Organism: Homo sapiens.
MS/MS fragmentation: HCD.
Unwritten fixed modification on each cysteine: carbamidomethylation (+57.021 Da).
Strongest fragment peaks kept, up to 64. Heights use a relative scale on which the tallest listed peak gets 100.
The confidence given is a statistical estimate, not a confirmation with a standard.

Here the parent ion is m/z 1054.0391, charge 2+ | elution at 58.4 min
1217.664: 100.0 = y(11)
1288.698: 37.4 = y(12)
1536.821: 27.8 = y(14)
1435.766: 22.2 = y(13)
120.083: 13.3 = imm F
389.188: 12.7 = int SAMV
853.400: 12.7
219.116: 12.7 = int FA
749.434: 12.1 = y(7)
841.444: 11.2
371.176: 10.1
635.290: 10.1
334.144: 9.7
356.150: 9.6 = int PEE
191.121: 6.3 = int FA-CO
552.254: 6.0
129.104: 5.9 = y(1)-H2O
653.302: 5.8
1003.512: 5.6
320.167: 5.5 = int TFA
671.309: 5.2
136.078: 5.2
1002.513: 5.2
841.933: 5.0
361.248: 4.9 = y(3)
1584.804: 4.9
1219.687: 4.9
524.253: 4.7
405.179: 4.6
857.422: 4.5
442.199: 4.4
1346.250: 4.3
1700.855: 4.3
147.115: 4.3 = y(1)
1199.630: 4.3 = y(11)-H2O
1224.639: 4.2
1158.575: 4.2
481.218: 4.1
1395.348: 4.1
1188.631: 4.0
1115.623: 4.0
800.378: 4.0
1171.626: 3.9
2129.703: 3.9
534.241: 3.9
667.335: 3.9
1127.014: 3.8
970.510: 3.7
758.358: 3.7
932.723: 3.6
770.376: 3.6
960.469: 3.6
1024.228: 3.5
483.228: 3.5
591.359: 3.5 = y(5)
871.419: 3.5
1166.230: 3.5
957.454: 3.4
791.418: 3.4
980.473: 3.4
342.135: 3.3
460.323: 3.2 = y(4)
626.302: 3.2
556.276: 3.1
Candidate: (ac)-GGGQTKTFAPEEISAMVLTK (0.85); or GGGQTK(ac)TFAPEEISAMVLTK (0.05)
These differ only in where the modification sits.
Formula: C92H151N23O31S
Bonds covered: 9 of 19
Species: Homo sapiens
Order not shown by the fragments: G1-K6, P10-I13, S14-A15, L18-T19